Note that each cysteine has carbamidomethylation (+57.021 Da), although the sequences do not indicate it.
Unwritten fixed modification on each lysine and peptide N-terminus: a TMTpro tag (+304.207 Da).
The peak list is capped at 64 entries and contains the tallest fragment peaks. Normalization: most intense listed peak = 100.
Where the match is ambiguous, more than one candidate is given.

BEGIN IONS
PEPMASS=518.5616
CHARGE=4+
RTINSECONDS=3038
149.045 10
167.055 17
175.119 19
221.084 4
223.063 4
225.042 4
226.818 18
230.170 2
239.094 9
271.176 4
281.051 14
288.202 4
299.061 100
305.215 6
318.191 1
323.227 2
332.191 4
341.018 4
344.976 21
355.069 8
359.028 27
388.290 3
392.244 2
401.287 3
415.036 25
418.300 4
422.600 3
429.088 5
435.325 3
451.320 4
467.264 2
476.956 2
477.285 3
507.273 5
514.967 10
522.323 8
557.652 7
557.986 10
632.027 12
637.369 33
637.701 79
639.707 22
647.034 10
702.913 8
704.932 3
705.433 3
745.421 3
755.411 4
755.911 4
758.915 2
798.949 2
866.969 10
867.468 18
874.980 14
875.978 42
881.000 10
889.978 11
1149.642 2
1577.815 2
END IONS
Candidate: SDRVAKYNQLIR
Match probability: 90%
Mods: only the fixed ones; Molecular formula: C79[13C]14H157N23[15N]4O25; Calculated mass: 2070.2195 Da; Error: -1.1 ppm; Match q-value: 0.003
Ions assigned: {"175.119": "y1", "271.176": "y2-17", "288.202": "y2", "305.215": "cleaved tag", "332.191": "b3^2+", "392.244": "b1", "401.287": "y3", "422.600": "b6^3+", "476.956": "b7^3+", "507.273": "b2", "514.967": "b8^3+", "522.323": "y10^3+", "557.652": "b9^3+", "557.986": "b9^3+ isotope", "704.932": "y9^2+", "705.433": "y9^2+ isotope", "745.421": "b4-17"}

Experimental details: Protein cleavage by trypsin. Acquisition instrument: Orbitrap Fusion Lumos.